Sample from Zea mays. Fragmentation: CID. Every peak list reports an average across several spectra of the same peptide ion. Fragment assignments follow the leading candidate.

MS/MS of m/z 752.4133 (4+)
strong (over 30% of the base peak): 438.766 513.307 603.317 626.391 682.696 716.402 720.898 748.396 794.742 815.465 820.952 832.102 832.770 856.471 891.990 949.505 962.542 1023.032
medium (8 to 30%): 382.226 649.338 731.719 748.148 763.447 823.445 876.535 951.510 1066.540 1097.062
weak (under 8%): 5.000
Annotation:
* 513.307 = y4
* 626.391 = y5 +L
* 763.447 = y6 +H
* 382.226 = y6^2
* 876.535 = y7 +L
* 438.766 = y7^2
* 720.898 = y12^2
* 820.952 = y14^2 +SL
* 856.471 = y15^2 +A
* 891.990 = y16^2 +A
* 949.505 = y17^2 +D
* 1023.032 = y18^2 +F
* 603.317 = b5
* 716.402 = b6 +L
* 815.465 = b7 +V
* 962.542 = b8 +F
* 832.102 = b22^3
* 748.148 = parent-NH3^4
* 748.396 = parent-NH3^4 iso1
Best candidate: RPYSVLVFFDAASLHSKPDLHLPQLR - secure, 99%
PTMs: none
Molecular formula: C140H216N38O36
Calculated monoisotopic mass: 3005.6239 Da
Matched intensity: 77%
Stretches of unproven order: R1-V5, S13-L14, H15-D19, P23-R26